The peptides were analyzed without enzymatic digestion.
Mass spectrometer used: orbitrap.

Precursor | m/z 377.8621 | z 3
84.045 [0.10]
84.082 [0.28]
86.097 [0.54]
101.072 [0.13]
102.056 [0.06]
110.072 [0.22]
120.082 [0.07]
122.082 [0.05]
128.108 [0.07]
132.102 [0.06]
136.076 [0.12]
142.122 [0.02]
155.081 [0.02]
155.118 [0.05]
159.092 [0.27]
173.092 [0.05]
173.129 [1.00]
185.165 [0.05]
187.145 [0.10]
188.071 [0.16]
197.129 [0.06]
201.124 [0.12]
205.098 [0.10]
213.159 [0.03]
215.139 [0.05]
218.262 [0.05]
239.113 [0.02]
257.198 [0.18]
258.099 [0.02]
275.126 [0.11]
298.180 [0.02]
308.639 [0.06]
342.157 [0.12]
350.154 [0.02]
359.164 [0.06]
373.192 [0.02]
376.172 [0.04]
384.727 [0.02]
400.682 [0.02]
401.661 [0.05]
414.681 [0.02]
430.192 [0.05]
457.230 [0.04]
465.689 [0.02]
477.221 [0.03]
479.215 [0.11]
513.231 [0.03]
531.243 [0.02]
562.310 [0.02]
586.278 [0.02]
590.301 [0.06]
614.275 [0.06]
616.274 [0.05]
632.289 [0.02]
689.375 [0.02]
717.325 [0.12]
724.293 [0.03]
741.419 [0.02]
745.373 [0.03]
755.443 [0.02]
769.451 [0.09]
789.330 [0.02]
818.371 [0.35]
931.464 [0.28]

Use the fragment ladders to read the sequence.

A precursor at m/z 377.8621 with charge 3+ means a neutral mass of 1130.564 Da.

In the y series, reading runs from the C-terminus and begins at water plus a proton (19.018):
y1 205.098: +186.080 = W
y2 342.157: +137.059 = H
y3 479.215: +137.058 = H
y4 616.274: +137.059 = H
y5 717.325: +101.051 = T
y6 818.371: +101.046 = T
y7 931.464: +113.093 = L/I
Between the last y ion and the whole peptide (MH+): 200.11 = perhaps L/I + S, or T + V (order unknown)

Together the steps give {200.11}LTTHHHW, with each open stretch written as its mass. Leu and Ile weigh the same, so both are written L.

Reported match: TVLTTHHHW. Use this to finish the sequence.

The gap of 200.11 is TV, calculated 200.116.
Calculated mass 1130.562 Da; observed 1130.564 Da.

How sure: confident, 99%
Ions assigned:
ion	m/z
y1	205.098
y2	342.157
y3	479.215
y4	616.274
y4^2	308.639
y5	717.325
y5^2	359.164
y6	818.371
y7	931.464
b2	201.124
y6-H2O^2	400.682
y7-H2O^2	457.230
a2	173.129
VL-CO internal	185.165
LT-CO internal	187.145
LT-H2O internal	197.129
VL internal	213.159
LT internal	215.139
TH internal	239.113
HH internal	275.126
THH internal	376.172
TTHH internal	477.221
THHH internal	513.231
immonium L/I	86.097
immonium H	110.072
immonium W	159.092